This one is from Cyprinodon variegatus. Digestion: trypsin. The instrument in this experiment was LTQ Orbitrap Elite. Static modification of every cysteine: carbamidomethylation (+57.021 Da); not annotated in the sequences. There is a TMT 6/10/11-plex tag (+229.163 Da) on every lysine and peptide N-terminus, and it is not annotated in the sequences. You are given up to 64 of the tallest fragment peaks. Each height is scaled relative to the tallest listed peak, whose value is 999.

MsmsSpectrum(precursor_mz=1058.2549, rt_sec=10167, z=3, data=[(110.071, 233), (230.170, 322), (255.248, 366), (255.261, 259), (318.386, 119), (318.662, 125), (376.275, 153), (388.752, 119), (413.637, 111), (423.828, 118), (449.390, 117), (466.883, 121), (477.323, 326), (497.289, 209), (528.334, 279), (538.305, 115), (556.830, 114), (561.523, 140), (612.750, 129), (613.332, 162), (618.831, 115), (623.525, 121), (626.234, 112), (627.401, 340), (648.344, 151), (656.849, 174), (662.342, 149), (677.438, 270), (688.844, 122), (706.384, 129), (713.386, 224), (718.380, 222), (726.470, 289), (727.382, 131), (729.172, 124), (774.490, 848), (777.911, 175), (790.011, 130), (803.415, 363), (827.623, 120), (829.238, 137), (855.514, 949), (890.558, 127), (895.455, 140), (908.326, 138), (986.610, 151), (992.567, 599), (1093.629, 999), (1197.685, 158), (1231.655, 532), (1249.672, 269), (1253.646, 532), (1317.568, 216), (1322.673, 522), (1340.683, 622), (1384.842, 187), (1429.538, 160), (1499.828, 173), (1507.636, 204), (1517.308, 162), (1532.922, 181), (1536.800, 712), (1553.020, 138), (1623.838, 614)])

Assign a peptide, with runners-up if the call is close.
{"GLQVVEHTCSITSLMLGETLPSITK": 0.99}

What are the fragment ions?
  110.071 imm(H)
  230.170 cleaved tag
  376.275 y1
  477.323 y2
  528.334 b3
  538.305 b8-H2O^2
  627.401 b4
  677.438 y4
  718.380 b11-H2O^2
  726.470 b5
  727.382 b11^2
  774.490 y5
  777.911 b12^2
  855.514 b6
  992.567 b7
  1253.646 b9
  1322.673 b10-H2O
  1340.683 b10
  1536.800 b12-H2O
  1623.838 b13-H2O

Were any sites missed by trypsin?
It has none.

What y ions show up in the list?
y1, y2, y4 and y5.

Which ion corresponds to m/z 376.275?
What appears at m/z 376.275 is y1, namely the last residue (K), charge 1+.